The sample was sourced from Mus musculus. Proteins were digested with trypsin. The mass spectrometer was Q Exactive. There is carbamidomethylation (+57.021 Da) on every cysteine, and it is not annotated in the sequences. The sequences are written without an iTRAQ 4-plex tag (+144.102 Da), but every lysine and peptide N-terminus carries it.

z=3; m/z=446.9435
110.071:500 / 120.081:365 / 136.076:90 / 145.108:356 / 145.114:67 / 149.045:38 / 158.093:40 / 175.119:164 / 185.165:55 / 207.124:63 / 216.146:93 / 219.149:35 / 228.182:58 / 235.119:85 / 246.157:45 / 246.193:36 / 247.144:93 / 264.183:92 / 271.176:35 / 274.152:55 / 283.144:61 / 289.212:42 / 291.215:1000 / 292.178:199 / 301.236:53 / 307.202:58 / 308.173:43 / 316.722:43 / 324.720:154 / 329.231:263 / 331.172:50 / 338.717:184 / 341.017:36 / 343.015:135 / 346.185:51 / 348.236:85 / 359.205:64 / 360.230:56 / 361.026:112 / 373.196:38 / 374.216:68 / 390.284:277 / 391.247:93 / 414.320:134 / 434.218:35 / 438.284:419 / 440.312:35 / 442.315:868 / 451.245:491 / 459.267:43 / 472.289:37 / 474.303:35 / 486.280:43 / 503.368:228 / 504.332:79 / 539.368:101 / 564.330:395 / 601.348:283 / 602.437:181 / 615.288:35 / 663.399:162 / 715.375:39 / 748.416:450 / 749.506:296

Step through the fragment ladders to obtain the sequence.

Converting the precursor at m/z 446.9435 (3+) to neutral mass gives 1337.809 Da.

y ions, from the C-terminus, starting at water plus a proton (19.018):
y1 291.215: +272.197 = K(+144.10)
y2 451.245: +160.030 = C(+57.02)
y3 564.330: +113.085 = L/I
y4 663.399: +99.069 = V
What is left from the last y ion to MH+: 675.42 = an open gap

b ladder, read from the N-terminal end, beginning with a proton (1.007):
b1 216.146: +215.139 = A with the terminal +144.10
b2 329.231: +113.085 = L/I
b3 442.315: +113.084 = L/I
b4 539.368: +97.053 = P

Across the two ladders, b 539.368 to the complement of y 663.399: 137.06 = H

The match is ALLPHVLCK (calculated mass 1337.810 Da). The masses do not tell L from I, so that choice is not read from the ladders.

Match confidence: 99%
Peak annotations: {"110.071": "Imm-H", "145.108": "intact tag", "207.124": "internal-PH-CO", "216.146": "b1", "235.119": "internal-PH", "274.152": "y3-NH3²⁺", "291.215": "y1", "301.236": "a2", "329.231": "b2", "338.717": "b5²⁺", "414.320": "a3", "434.218": "y2-NH3", "442.315": "b3", "451.245": "y2", "539.368": "b4", "564.330": "y3", "663.399": "y4"}